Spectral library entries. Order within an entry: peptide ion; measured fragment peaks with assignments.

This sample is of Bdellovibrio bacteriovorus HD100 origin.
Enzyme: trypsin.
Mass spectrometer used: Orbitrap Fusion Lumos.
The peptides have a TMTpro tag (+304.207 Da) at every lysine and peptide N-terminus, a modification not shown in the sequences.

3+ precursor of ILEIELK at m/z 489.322
197.129 4
215.139 6 int(LE-28)
226.809 5
226.822 100
243.133 3 int(LE)
305.214 8 whole tag
320.014 3
345.975 4
376.253 5
390.302 5 a1
400.983 17
418.298 24 b1
418.994 49
443.050 3
451.319 44 y1
473.037 5
531.380 15 b2
564.402 29 y2
632.429 9 a3
642.816 4
660.424 69 b3
693.445 10 y3
745.510 7 a4
773.508 11 b4
899.621 4
902.550 9 b5
1114.311 4
1475.449 4
How sure: 0.99

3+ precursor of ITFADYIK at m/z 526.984
120.081 10 F immonium
136.075 32 Y immonium
215.138 1
221.129 1
226.822 16
227.175 2
230.170 6
233.180 3
249.159 4
251.102 4
261.681 1
282.705 1 y2^2
305.214 9 whole tag
310.212 2
324.707 2
334.139 1 int(FAD)
339.131 1
359.742 2
366.235 3
388.287 5
390.303 5 a1
418.298 16 b1
434.257 7
434.291 2 y1-17
450.316 3
451.319 100 y1
461.304 2
475.319 2
477.108 2
501.335 9 b2-18
505.293 26
519.345 18 b2
522.356 34
555.353 6
564.403 23 y2
590.380 4
617.377 5
618.377 91
622.397 3
623.403 40
633.388 5
648.402 4 b3-18
666.414 15 b3
703.466 5
718.476 4
727.468 3 y3
730.458 5
731.461 89
736.489 11
737.444 5 b4
816.549 2
842.493 2 y4
844.544 21
844.643 1
849.568 1
852.477 39 b5
987.554 1
988.552 2
1015.541 4 b6
How sure: 0.99

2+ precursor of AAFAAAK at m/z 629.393
224.590 1
226.813 8
226.830 8
230.170 21
230.184 1
232.177 3
233.180 11
290.150 1 int(AFA)
290.183 2
304.230 1
305.214 17 whole tag
345.647 1
348.256 17 a1
361.187 2 int(AFAA)
361.220 1
365.229 2
376.251 49 b1
388.288 4
419.293 5 a2
432.224 1
432.259 2
436.269 3
438.278 1
446.285 2
447.288 45 b2
451.319 41 y1
507.306 2
522.356 41 y2
566.362 10 a3
575.295 1
579.306 1
593.394 40 y3
594.355 47 b3
594.413 2
620.387 3 parent-18^2
637.396 6 a4
650.354 2
654.371 3
664.431 30 y4
665.392 51 b4
708.435 4 a5
721.399 3
725.410 3
727.416 2
736.430 49 b5
779.470 2 a6
792.439 1
796.442 2
807.467 35 b6
811.405 2
811.499 24 y5
825.476 7
871.490 4
872.504 1
882.535 32 y6
935.504 2
943.524 2
945.536 1
949.539 1
953.572 15
1025.609 7
1028.617 13
1079.627 4
1082.646 3
1084.647 2
1095.653 4
1096.644 70
1100.654 100
1102.661 50
1128.651 4
1130.663 1
1156.144 1
How sure: 0.99

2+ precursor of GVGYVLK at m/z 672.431
201.821 1
226.822 27
230.170 17
232.177 4
233.181 10
238.555 1
279.499 1
290.183 2
294.191 1
305.214 14 whole tag
320.160 3 int(VGY)
329.028 2
334.241 2 a1
356.158 1
362.236 24 b1
388.288 6
389.752 2
403.270 2
418.296 2
433.310 11 a2
450.318 2
451.320 52 y1
461.304 25 b2
477.213 2
518.326 17 b3
520.328 2
564.404 42 y2
588.158 1
591.328 2
595.334 2
639.350 2
653.394 16 a4
663.477 17 y3
681.389 47 b4
722.419 2
726.431 3
732.409 2
745.650 2
752.462 11 a5
753.389 2
779.458 2
780.457 53 b5
826.535 9 y4
847.471 1
865.544 2 a6
878.511 2
882.520 3
883.558 25 y5
892.537 2
893.540 40 b6
911.555 5
927.039 5
929.040 3
930.049 6
950.551 3
982.631 8 y6
1029.591 2
1039.642 9
1044.315 2
1076.124 1
1111.677 8
1114.689 9
1182.718 90
1186.726 100
1211.712 3
1214.720 3
How sure: 0.99

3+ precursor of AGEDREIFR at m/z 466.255
175.119 41 y1
213.086 2
226.815 13
226.831 7
230.169 3
233.164 2
255.108 4
262.154 3
305.160 13 y2-17
305.213 7 whole tag
322.187 19 y2
348.255 4 a1
352.197 13 y5-17^2
360.711 66 y5^2
361.025 5
363.023 3
376.250 14 b1
409.711 6 y6-17^2
417.225 12 b5^2
418.224 72 y6^2
433.272 24 b2
435.270 26 y3
481.746 24 b6^2
511.255 5 y8^2
524.290 17
534.319 7 a3
538.288 19 b7^2
546.301 7 y4-18
562.314 29 b3
564.313 32 y4
582.791 6
584.296 7
597.821 9
609.797 28
611.811 18
618.309 100
620.314 66
703.387 16 y5-17
720.414 6 y5
729.425 3
745.576 3
775.417 2
777.357 2
800.396 3
801.355 3
802.359 3
805.360 2
816.414 3 b5-17
818.415 18 y6-17
864.422 2
886.434 3
890.445 3
904.447 3
914.433 2
918.444 2
936.448 2
945.458 2 b6-17
947.453 5 y7-17
961.474 13
979.482 3
987.455 5
1004.477 38 y8-17
1032.510 5
1033.506 7
1061.501 4
1065.512 6
1067.516 3
1075.508 11
How sure: 0.99